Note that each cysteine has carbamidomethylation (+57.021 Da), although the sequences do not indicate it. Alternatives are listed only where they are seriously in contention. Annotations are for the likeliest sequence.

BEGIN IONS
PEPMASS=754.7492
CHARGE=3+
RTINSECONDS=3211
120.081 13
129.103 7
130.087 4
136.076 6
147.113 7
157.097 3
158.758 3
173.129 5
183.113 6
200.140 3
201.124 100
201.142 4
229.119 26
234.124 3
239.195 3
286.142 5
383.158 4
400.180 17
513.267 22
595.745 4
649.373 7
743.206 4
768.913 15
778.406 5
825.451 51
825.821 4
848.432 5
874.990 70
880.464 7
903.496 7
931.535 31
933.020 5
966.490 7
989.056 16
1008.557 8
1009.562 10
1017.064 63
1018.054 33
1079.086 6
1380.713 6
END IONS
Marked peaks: 147.113 -> y1+, 649.373 -> y5+, 778.406 -> y6+, 966.490 -> y8+, 1380.713 -> y12+, 768.913 -> y13++, 825.451 -> y14++, 874.990 -> y15++, 931.535 -> y16++, 1017.064 -> y18++, 229.119 -> b2+, 286.142 -> b3+, 400.180 -> b4+, 513.267 -> b5+, 129.103 -> y1-H2O+, 130.087 -> y1-NH3+, 1008.557 -> y18-NH3++, 383.158 -> b4-NH3+, 201.124 -> a2+, 120.081 -> imm. F
Rank 1: DLGNLVLRPFGLSTENFQIK with an M+1 precursor (90%)
Formula: C103H165N27O30
Calculated monoisotopic mass: 2260.2216 Da
Bond coverage: 11 of 19
Source protein: Tetratricopeptide repeat protein 1 (TTC1, Q99614)
Protein positions: 253-272
Observed mass: 2261.226 Da (M+1 peak)
Order not fixed by the main ion series: D1-L2, P9-L12, S13-T14, N16-I19

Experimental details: This sample is of Homo sapiens origin. Digestion was done with trypsin. Fragmentation technique: HCD.